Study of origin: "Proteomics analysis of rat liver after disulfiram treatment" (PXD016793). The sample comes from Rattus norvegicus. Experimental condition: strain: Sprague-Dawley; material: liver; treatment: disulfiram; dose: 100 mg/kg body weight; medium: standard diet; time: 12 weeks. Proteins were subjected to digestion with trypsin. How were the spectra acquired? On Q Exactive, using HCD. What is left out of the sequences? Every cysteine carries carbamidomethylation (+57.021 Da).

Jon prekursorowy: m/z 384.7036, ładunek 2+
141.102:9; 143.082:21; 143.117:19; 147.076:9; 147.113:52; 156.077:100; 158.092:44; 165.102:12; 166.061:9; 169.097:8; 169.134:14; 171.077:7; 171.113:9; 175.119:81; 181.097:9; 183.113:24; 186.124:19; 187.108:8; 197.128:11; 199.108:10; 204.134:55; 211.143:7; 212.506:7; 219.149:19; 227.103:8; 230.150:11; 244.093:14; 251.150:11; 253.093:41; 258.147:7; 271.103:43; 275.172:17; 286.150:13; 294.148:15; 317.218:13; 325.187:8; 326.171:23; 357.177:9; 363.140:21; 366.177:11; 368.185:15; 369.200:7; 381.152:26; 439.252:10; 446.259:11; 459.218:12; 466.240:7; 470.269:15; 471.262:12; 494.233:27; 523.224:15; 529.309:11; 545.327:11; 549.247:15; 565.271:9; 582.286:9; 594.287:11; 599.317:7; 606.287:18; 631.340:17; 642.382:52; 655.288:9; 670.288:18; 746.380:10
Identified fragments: y1+ +K = 147.113, y2+ +G = 204.134, y3+ +A = 275.172, y6+ +DQL = 631.340, b2+ +HD = 253.093, b3+ +Q = 381.152, b4+ +L = 494.233, b5+ +A = 565.271, y2-H2O+ = 186.124, y2-NH3+ = 187.108, y3-NH3+ = 258.147, b3-H2O+ = 363.140, a4+ = 466.240, int(DQL) = 357.177
Likeliest peptide: HDQLAGK
ID confidence: secure, 99%
Modified residues: none | Chemical formula: C32H53N11O11 | Calculated monoisotopic mass: 767.3926 Da | Error: +0.1 ppm | Intensity explained: 27% | Bonds covered: 6 of 6 | Source protein: Phosphatidylethanolamine-binding protein 1 (Pebp1, P31044) | Position in protein: 181-187 | Order not fixed by the main ion series: none